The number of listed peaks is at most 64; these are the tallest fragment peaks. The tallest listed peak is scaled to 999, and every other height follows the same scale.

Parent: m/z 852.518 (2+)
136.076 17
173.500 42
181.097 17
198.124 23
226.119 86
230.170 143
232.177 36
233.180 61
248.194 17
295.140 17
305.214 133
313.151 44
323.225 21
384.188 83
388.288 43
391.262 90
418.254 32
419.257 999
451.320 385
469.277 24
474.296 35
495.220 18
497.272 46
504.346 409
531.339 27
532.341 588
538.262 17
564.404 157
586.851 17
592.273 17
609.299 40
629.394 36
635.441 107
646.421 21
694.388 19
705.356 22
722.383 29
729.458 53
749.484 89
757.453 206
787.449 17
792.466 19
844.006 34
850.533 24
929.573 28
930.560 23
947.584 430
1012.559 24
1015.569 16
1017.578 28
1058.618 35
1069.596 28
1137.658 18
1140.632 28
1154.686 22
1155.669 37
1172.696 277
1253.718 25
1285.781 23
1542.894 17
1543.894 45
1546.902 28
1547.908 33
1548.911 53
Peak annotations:
198.12 int(PQ-CO)
226.12 int(PQ)
295.14 int(PTN-H2O)
305.21 tag ion
313.15 int(PTN)
384.19 int(PTNA)
391.26 a1
419.26 b1
451.32 y1
474.30 y6^2
497.27 int(PTNAL)
504.35 a2
532.34 b2
538.26 int(PQPTN)
564.40 y2
586.85 y8^2
609.30 int(PQPTNA)
629.39 b3
635.44 y3
729.46 a4
749.48 y4
757.45 b4
844.01 prec-NH3^2
850.53 y5
929.57 y6-H2O
930.56 y6-NH3
947.58 y6
1058.62 y7-NH3
1069.60 b7
1140.63 b8
1154.69 y8-H2O
1155.67 y8-NH3
1172.70 y8
1253.72 b9
1285.78 y9
Potential peptides:
1. [TMTpro]-NIPQPTNALK[TMTpro] 0.99
PTMs: a TMTpro tag on the N-terminus and a TMTpro tag on K10 | Molecular formula: C64[13C]14H132N16[15N]4O21 | Intensity explained: 84% | Cleavages seen: 9 of 9 | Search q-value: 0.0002 | Organism: Rattus norvegicus | Observed mass: 1703.021 Da

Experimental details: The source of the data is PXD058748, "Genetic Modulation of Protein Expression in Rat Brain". The biological source of the sample is Rattus norvegicus. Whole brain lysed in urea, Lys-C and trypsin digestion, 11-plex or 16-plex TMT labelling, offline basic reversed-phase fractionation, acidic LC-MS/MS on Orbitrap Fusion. The sample: material: whole brain. Protease: trypsin. Data were collected with HCD fragmentation on Orbitrap Fusion.